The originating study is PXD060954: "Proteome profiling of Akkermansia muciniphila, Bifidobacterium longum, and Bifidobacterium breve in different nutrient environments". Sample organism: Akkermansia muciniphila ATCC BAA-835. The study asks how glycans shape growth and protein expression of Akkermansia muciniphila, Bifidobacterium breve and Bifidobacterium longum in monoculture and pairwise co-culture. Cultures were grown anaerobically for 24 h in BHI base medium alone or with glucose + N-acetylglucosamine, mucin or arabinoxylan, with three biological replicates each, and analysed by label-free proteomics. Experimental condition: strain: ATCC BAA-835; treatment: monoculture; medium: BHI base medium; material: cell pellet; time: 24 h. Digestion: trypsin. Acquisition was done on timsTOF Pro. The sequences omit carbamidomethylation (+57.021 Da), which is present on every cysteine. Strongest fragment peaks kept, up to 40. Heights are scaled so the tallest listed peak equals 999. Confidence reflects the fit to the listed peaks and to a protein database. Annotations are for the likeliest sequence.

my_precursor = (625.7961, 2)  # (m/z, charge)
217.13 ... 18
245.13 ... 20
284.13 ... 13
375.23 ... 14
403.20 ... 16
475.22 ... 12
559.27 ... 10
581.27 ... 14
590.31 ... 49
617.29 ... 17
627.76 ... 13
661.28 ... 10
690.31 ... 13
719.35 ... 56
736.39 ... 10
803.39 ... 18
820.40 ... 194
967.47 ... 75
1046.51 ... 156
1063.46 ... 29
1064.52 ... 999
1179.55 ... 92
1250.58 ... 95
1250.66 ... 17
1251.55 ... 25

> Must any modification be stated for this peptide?
No.

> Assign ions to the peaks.
b3 at 284.13; y3 at 375.23; internal PFTE at 475.22; y10-H2O++ at 581.27; y5 at 590.31; precursor-NH3++ at 617.29; b6 at 661.28; internal PFTESQ at 690.31; y6 at 719.35; y7 at 820.40; y8 at 967.47; y9-H2O at 1046.51; y9 at 1064.52; y10 at 1179.55; precursor at 1250.58

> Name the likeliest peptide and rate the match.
{"ADPFTESQIDK": 0.99}

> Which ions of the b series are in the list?
b3 and b6.